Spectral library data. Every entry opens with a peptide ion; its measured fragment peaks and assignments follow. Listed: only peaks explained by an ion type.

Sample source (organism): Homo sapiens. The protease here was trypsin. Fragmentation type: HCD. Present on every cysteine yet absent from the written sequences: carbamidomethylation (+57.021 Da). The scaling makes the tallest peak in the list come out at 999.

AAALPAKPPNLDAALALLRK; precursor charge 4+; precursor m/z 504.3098
214.119 999 (b(3))
143.082 907 (b(2))
600.420 519 (y(5))
696.420 364 (y(13)²⁺)
713.503 300 (y(6))
529.383 269 (y(4))
784.545 176 (y(7))
200.139 169 (y(3)-NH3²⁺)
855.581 167 (y(8))
297.192 148 (internal PAK)
970.603 141 (y(9))
537.267 136 (internal PPNLD)
299.208 131 (a(4))
147.113 120 (y(1))
282.181 83 (internal ALP)
309.155 62 (internal PPN)
256.164 57 (internal AAL)
325.188 52 (internal PNL)
327.203 49 (b(4))
How sure: 99%

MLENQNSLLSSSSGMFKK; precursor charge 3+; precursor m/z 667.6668
217.138 999 (a(2))
958.469 671 (y(9))
1071.553 372 (y(10))
879.434 368 (y(16)²⁺+i)
871.435 298 (y(8))
878.931 272 (y(16)²⁺)
245.133 269 (b(2))
870.427 189 (y(16)-NH3²⁺)
814.412 181 (y(15)²⁺)
129.103 175 (y(1)-H2O)
784.406 175 (y(7))
869.932 145 (y(16)-H2O²⁺)
935.974 120 (y(17)²⁺+i)
697.376 114 (y(6))
422.278 97 (y(3))
1271.671 95 (y(12))
147.113 95 (y(1))
120.081 90 (Imm-F)
935.476 89 (y(17)²⁺)
243.110 88 (internal NQ)
275.209 87 (y(2))
479.739 84 (y(9)²⁺)
817.347 74 (b(7))
610.340 72 (y(5))
748.380 70 (y(14)-H2O²⁺)
374.177 63 (b(3))
276.172 62 (internal FK)
215.140 59 (internal LE-CO)
930.442 59 (b(8))
243.136 57 (internal LE)
201.124 56 (internal SL)
636.344 55 (y(12)²⁺)
757.897 47 (y(14)²⁺+i)
757.389 45 (y(14)²⁺)
How sure: 99%

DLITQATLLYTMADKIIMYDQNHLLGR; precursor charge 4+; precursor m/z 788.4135
201.123 999 (a(2))
229.117 875 (b(2))
1091.537 361 (y(18)²⁺)
230.112 350 (internal TQ)
1148.081 305 (y(19)²⁺)
1010.006 256 (y(17)²⁺)
342.201 225 (b(3))
1246.596 210 (y(10))
215.138 207 (internal IT)
1255.640 203 (y(21)²⁺+i)
1115.548 192 (y(9))
301.150 186 (internal TQA)
187.144 184 (internal IT-CO)
1359.682 170 (y(11))
136.075 155 (Imm-Y)
952.488 153 (y(8))
728.363 143 (y(12)-NH3²⁺)
232.139 130 (y(2))
443.248 121 (b(4))
1255.147 119 (y(21)²⁺)
765.720 109 (y(19)³⁺)
860.774 106 (y(22)³⁺)
200.102 100 (internal QA)
837.096 95 (y(21)³⁺)
709.405 92 (y(6))
1204.614 90 (y(20)²⁺)
959.484 90 (y(16)²⁺)
893.953 87 (y(15)²⁺)
838.463 87 (b(8)-H2O)
414.234 85 (internal ITQA)
345.224 83 (y(3))
680.342 81 (y(11)²⁺)
101.071 80 (Imm-Q)
803.414 79 (y(20)³⁺)
728.023 77 (y(18)³⁺)
How sure: 99%